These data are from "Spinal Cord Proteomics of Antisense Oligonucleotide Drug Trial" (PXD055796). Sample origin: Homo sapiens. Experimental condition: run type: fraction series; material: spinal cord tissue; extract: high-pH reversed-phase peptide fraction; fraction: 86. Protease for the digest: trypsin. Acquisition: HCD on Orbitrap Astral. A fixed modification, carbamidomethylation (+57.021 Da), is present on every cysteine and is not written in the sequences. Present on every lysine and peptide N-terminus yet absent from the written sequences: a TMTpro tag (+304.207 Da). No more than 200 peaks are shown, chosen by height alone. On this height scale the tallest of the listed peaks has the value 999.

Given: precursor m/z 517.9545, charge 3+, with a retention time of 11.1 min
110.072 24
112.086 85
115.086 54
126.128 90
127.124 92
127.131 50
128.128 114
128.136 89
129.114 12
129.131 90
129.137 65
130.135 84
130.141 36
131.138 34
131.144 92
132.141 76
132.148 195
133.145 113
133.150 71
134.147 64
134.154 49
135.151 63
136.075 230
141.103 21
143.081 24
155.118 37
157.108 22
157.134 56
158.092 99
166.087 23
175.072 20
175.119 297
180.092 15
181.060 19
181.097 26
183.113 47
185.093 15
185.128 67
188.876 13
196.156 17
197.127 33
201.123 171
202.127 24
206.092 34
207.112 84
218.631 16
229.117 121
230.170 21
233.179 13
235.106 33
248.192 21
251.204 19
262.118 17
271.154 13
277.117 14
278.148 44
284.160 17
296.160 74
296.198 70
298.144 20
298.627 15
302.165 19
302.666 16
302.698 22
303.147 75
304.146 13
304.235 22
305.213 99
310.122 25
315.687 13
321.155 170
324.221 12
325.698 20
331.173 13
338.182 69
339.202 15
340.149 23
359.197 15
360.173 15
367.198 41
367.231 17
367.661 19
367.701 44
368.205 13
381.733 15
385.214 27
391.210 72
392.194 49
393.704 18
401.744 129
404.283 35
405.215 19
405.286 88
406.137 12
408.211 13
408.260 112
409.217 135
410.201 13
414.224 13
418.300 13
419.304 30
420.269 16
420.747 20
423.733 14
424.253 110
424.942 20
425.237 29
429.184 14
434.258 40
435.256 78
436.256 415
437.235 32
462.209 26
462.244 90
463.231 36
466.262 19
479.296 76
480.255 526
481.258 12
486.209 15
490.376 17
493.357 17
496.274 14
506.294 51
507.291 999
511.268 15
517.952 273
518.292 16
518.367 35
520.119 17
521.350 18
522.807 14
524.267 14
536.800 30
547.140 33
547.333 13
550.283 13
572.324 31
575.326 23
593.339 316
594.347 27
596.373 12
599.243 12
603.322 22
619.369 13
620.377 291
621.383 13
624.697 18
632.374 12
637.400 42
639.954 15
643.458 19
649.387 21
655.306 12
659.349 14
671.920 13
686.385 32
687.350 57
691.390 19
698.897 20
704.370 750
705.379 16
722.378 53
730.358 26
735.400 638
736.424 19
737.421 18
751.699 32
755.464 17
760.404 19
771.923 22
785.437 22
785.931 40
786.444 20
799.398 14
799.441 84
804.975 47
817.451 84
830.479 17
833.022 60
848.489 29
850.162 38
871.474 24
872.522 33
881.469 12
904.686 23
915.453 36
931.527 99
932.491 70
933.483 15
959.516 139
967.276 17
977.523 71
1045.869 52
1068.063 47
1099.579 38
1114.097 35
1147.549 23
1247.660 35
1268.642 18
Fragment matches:
* 175.119 = y1
* 338.182 = y2
* 409.217 = y3
* 480.255 = y4
* 593.339 = y5
* 704.370 = y6
* 817.451 = y7
* 436.256 = b1
* 507.291 = b2
* 620.377 = b3
* 735.400 = b4
* 848.489 = b5
* 959.516 = b6
* 157.108 = y1-H2O
* 158.092 = y1-NH3
* 321.155 = y2-NH3
* 391.210 = y3-H2O
* 392.194 = y3-NH3
* 462.244 = y4-H2O
* 463.231 = y4-NH3
* 687.350 = y6-NH3
* 799.441 = y7-H2O
* 915.453 = y8-NH3
* 1099.579 = y10-NH3
* 830.479 = b5-H2O
* 408.260 = a1
* 479.296 = a2
* 931.527 = a6
* 517.952 = p 3+
* 115.086 = int AA-CO
* 143.081 = int AA
* 157.134 = int AL-CO
* 185.128 = int AL
* 201.123 = int LD-CO
* 207.112 = int AY-CO
* 229.117 = int LD
* 235.106 = int AY
* 278.148 = int E(-h2o)IA-H2O
* 296.160 = int E(-h2o)IA
* 340.149 = int DIE(-h2o)
* 367.198 = int E(-h2o)IAA
* 112.086 = imm R-NH3
* 129.114 = imm R
* 136.075 = imm Y
* 305.213 = cleaved tag
* 126.128 = reporter ion
* 127.124 = reporter ion
* 127.131 = reporter ion
* 128.128 = reporter ion
* 128.136 = reporter ion
* 129.131 = reporter ion
* 129.137 = reporter ion
* 130.135 = reporter ion
* 130.141 = reporter ion
* 131.138 = reporter ion
* 131.144 = reporter ion
* 132.141 = reporter ion
* 132.148 = reporter ion
* 133.145 = reporter ion
* 133.150 = reporter ion
* 134.147 = reporter ion
* 134.154 = reporter ion
* 135.151 = reporter ion
* 202.127 = int LD-CO M+1
* 481.258 = y4 M+1
* 594.347 = y5 M+1
* 621.383 = b3 M+1
* 705.379 = y6 M+1
Top candidate: MALDIE(-h2o)IAAYR [90%]
Modified residues: dehydration on E6
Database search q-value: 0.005
Neutral mass: 1550.842 Da